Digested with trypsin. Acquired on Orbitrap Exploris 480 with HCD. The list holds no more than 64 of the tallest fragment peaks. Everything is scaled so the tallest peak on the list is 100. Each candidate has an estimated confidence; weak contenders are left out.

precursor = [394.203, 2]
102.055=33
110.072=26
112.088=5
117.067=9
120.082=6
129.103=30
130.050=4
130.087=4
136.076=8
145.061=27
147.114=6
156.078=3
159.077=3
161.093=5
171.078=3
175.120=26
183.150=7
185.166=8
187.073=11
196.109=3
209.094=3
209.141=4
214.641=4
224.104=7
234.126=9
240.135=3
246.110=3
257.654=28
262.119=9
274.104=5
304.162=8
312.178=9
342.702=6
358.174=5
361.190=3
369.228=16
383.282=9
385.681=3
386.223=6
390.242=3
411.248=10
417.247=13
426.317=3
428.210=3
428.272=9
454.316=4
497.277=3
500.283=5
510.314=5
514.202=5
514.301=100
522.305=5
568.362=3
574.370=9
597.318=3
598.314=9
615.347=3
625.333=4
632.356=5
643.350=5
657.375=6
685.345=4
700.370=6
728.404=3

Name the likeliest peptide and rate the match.
  SGEPLER (confidence 99%)

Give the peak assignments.
102.055 -> Imm-E, 112.088 -> Imm-R-NH3, 117.067 -> a2, 145.061 -> b2, 159.077 -> GE-CO internal, 175.120 -> y1, 187.073 -> GE internal, 246.110 -> a3, 257.654 -> y4++, 274.104 -> b3, 304.162 -> y2, 417.247 -> y3, 497.277 -> y4-NH3, 514.301 -> y4, 625.333 -> y5-H2O, 643.350 -> y5, 700.370 -> y6